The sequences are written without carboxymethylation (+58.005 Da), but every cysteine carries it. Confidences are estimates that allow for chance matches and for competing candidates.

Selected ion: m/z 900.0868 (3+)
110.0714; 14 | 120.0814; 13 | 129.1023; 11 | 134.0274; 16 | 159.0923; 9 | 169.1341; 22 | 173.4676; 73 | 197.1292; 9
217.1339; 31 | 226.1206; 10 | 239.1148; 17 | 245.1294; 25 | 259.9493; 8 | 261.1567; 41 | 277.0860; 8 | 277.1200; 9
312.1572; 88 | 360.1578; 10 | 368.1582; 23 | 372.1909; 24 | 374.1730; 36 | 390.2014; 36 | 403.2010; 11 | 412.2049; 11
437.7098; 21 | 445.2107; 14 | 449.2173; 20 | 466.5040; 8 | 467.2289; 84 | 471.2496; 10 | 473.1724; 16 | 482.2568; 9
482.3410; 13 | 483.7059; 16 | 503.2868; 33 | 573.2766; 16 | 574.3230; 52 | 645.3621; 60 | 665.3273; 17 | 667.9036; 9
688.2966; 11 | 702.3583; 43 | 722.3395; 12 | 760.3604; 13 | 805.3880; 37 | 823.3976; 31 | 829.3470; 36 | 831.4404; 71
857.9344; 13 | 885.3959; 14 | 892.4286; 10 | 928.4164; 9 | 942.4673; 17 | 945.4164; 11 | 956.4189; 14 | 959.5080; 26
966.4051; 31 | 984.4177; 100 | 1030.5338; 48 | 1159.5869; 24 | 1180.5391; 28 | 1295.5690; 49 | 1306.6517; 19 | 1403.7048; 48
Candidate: HTEVPTGTCPVDPFEAQWAALENK (99%)
Modified residues: only the fixed ones | Theoretical neutral mass: 2697.2381 Da | Explained intensity: 82% | Cleavages seen: 18 of 23 | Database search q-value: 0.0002 | Source protein: Protein numb homolog (NUMB, P49757) | Taxon: Homo sapiens | Precursor neutral mass: 2697.239 Da | Order not fixed by the main ion series: H1-T2, P5-T6, G7-T8, P10-V11, N23-K24
Assignments:
984.4177 → b9+
312.1572 → int. PVD
467.2289 → b4+
831.4404 → y7+
645.3621 → y6+
574.3230 → y5+
1295.5690 → b12+
1403.7048 → y12+
1030.5338 → y9+
702.3583 → y12++
261.1567 → y2+
805.3880 → b8-H2O+
390.2014 → y3+
374.1730 → int. PFE
503.2868 → y4+
217.1339 → int. PF-CO
823.3976 → b8+
966.4051 → b9-H2O+
1180.5391 → b11+
959.5080 → y8+
245.1294 → int. PF
372.1909 → y3-H2O+
1159.5869 → y10+
368.1582 → b3+
169.1341 → int. VP-CO
449.2173 → b4-H2O+
1306.6517 → y11+
942.4673 → y8-NH3+
239.1148 → b2+
665.3273 → b6+
473.1724 → int. CPVD
483.7059 → b9-H2O++
445.2107 → int. PFEA
956.4189 → a9+
110.0714 → Imm-H
857.9344 → y15++
120.0814 → Imm-F
403.2010 → b8-H2O++
412.2049 → b8++
129.1023 → y1-H2O+
360.1578 → int. DPF
471.2496 → y8-H2O++
277.1200 → int. FE
159.0923 → Imm-W
197.1292 → int. VP

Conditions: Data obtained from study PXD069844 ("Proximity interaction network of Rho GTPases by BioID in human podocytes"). Derived from Homo sapiens. Doxycycline-induced BirA-Rho GTPase, 50 uM biotin 16 h, RIPA lysis, streptavidin pulldown, gel stacking band, trypsin digestion, nanoLC 3 h gradient, Orbitrap Fusion HCD, Mascot search. Proteins were proteolysed with trypsin. The mass spectrometer was Orbitrap Fusion.